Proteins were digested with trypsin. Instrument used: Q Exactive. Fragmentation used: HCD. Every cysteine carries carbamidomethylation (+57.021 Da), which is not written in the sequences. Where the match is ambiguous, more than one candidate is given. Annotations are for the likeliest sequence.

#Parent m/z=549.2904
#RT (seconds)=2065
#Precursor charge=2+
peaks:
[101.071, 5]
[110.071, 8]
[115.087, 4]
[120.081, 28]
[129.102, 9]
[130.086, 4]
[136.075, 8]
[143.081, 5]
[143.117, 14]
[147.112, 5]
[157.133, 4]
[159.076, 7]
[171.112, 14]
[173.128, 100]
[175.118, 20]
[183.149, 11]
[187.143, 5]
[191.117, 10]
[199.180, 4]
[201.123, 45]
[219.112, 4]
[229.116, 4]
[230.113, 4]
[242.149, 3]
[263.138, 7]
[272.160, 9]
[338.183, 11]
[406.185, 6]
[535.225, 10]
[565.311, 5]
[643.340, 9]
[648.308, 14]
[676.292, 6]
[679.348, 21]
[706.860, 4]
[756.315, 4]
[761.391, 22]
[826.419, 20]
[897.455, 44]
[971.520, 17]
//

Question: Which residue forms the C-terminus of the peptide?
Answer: The residue is arginine (R).

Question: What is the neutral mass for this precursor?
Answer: Applying (m/z − 1.00728) × 2 yields 1096.566 Da.

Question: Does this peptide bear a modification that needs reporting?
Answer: None.

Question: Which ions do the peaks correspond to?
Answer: y_1+ +R at 175.118; y_2+ +Y at 338.183; y_4+ +NI at 565.311; y_5+ +N at 679.348; y_6+ +F at 826.419; y_7+ +A at 897.455; b_2+ +SL at 201.123; b_3+ +A at 272.160; a_2+ at 173.128; int. AF-CO at 191.117; int. AF at 219.112; immonium F at 120.081; immonium Y at 136.075

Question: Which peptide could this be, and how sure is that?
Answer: SLAFNNIYR (firm, 99%)

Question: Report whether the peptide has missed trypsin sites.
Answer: None were missed.